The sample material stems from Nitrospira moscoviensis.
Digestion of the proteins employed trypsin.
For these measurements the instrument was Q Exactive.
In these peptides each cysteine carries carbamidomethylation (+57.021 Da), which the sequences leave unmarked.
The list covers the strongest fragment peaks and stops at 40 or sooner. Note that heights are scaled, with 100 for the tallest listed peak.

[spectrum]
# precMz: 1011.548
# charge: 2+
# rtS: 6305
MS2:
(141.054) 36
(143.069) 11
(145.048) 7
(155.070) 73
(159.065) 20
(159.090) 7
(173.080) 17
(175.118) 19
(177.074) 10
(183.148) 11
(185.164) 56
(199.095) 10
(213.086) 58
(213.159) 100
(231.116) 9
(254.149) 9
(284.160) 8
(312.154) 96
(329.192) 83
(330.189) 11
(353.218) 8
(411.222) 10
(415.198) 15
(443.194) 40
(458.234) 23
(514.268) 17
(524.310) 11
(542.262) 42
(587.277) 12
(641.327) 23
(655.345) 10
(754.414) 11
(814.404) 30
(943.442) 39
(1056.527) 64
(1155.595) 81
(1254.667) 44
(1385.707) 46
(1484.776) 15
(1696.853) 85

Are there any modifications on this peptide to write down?
None to report.

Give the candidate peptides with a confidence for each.
VLIPDVMVVIENLEEPGR
ID confidence: secure

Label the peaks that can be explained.
175.118 -> y1, 329.192 -> y3, 458.234 -> y4, 587.277 -> y5, 814.404 -> y7, 943.442 -> y8, 1056.527 -> y9, 1155.595 -> y10, 1254.667 -> y11, 1385.707 -> y12, 1484.776 -> y13, 1696.853 -> y15, 213.159 -> b2, 185.164 -> a2, 213.086 -> internal-PD, 231.116 -> internal-VM, 312.154 -> internal-PDV, 443.194 -> internal-PDVM, 542.262 -> internal-PDVMV, 641.327 -> internal-PDVMVV

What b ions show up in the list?
b2.

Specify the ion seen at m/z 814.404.
Assignment for m/z 814.404: y7, i.e. the last 7 residues (NLEEPGR), charge 1+.

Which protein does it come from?
Lon protease (lon, A0A0K2GGH6), residues 159 to 176.

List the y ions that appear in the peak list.
y1, y3, y4, y5, y7, y8, y9, y10, y11, y12, y13 and y15.